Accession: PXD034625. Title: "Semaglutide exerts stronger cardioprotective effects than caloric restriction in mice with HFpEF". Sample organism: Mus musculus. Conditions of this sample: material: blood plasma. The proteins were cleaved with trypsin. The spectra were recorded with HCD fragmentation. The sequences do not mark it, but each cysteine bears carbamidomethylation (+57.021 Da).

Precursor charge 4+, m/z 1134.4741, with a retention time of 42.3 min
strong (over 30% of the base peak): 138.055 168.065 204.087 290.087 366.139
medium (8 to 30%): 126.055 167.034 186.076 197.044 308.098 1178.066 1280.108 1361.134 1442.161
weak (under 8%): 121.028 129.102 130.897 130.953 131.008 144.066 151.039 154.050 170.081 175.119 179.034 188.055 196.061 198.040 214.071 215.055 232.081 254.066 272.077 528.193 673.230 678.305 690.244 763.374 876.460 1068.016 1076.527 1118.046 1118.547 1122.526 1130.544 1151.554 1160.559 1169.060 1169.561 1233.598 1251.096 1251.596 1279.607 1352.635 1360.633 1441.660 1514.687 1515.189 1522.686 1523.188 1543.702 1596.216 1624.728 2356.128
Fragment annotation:
- 204.087: ox HexNAc
- 138.055: ox HexNAc fragment
- 290.087: ox NeuGc-H2O
- 366.139: ox HexHexNAc
- 168.065: ox HexNAc-2H2O
- 1178.066: Y1++
- 186.076: ox HexNAc-H2O
- 308.098: ox NeuGc
- 1442.161: Y4++ iso1
- 1280.108: Y2++ iso1
- 1361.134: Y3++ iso1
- 1279.607: Y2++
- 1251.596: Y1+Fuc++ iso1
- 1523.188: Y5++ iso1
- 1441.660: Y4++
- 1360.633: Y3++
- 1122.526: b11+
- 144.066: ox HexNAc fragment
- 528.193: ox Hex2HexNAc
- 1076.527: Y0++
- 1251.096: Y1+Fuc++
- 1522.686: Y5++
- 1352.635: Y2+Fuc++
- 876.460: b9+
- 175.119: y1+
- 763.374: b8+
Shortlist:
1. YKGTAGNALMDGASQLVGEN(HexNAc4Hex5Fuc1NeuGc2)R [fairly high, 90%]
Modified residues: an N-glycan of composition HexNAc4Hex5Fuc1NeuGc2 on N20
Theoretical neutral mass: 4533.8580 Da
Matched intensity: 81%
Protein: Fibrinogen beta chain (Fgb, Q8K0E8)
Residues: 365-385
Taxon: Mus musculus
Precursor neutral mass: 4533.867 Da
Order not shown by the fragments: Y1-A8, M10-D11, G12-N20